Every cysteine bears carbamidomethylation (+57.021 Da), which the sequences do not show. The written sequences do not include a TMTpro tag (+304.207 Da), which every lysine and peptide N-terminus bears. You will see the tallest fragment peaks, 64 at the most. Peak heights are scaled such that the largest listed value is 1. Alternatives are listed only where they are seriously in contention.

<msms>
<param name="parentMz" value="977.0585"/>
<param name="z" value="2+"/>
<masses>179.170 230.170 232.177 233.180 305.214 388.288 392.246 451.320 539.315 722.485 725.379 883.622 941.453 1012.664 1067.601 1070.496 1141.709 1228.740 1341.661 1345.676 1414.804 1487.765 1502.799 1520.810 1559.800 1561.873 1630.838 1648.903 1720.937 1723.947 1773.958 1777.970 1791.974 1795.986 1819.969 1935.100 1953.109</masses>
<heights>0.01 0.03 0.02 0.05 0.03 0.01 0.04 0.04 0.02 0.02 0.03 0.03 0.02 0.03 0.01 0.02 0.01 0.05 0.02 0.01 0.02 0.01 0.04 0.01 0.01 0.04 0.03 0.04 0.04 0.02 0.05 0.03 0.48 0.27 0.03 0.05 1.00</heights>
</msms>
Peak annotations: 451.320 y1 +K, 883.622 y2 +K, 1012.664 y3 +E, 1141.709 y4 +E, 1228.740 y5 +S, 1414.804 y7 +GE, 1561.873 y8 +F, 392.246 b1 +S, 539.315 b2 +F, 725.379 b4 +GE, 941.453 b6 +SE, 1070.496 b7 +E, 1502.799 b8 +K, 1953.109 prec, 305.214 cleaved tag
Best hit: SFGESEEKK
ID confidence: fairly confident
Lower-ranked matches: none close
Molecular formula: C68[13C]21H144N14[15N]6O27
Error: -0.6 ppm
Intensity explained: 53%
Bonds covered: 7 of 8
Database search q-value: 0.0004

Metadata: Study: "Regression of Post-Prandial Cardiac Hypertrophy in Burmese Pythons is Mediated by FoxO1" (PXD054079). Derived from Python bivittatus. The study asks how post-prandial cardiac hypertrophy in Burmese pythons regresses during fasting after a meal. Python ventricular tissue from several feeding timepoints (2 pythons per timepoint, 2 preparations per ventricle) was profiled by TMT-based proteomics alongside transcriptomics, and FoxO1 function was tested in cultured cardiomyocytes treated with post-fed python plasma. Conditions of this sample: material: heart ventricle tissue; mixed: pooled feeding timepoints (TMT multiplex). The digest was prepared with trypsin. Analysis was carried out on Q Exactive HF-X. Peaks come from MaxQuant's processed lists, in which most multiply charged fragments are given as 1+.